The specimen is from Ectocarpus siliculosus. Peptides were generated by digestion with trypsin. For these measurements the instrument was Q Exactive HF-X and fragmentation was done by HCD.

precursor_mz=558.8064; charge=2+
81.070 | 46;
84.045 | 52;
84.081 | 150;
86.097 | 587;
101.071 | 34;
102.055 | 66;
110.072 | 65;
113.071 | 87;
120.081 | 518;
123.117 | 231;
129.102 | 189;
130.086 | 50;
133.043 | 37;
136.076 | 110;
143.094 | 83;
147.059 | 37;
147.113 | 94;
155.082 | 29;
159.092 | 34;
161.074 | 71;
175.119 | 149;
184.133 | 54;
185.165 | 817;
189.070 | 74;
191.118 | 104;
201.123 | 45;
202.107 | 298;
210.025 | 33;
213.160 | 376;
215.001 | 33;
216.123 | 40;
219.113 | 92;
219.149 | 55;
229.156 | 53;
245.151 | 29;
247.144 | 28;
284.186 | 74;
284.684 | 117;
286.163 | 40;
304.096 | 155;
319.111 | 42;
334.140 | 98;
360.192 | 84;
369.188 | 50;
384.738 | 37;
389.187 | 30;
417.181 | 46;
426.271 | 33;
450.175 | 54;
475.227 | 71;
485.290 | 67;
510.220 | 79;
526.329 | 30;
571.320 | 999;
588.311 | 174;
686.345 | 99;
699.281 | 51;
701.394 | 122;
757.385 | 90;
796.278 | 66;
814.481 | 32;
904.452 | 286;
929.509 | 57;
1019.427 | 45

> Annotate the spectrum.
84.045 -> imm(E-H2O), 86.097 -> imm(L/I), 102.055 -> imm(E), 120.081 -> imm(F), 155.082 -> PG internal, 175.119 -> y1, 185.165 -> a2, 191.118 -> FA-CO internal, 213.160 -> b2, 219.113 -> FA internal, 219.149 -> VF-CO internal, 247.144 -> VF internal, 286.163 -> y5(2+), 334.140 -> FAD internal, 571.320 -> y5, 686.345 -> y6, 757.385 -> y7, 904.452 -> y8

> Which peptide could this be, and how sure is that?
LVFADPGLER (confidence 99%)

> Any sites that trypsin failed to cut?
Zero.

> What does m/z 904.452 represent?
The signal at m/z 904.452 is annotated y8: the last 8 residues (FADPGLER), charge 1+.

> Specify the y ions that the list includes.
y1, y5, y6, y7 and y8.

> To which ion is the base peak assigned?
At m/z 571.320 the ion is y5, which denotes the last 5 residues (PGLER), charge 1+.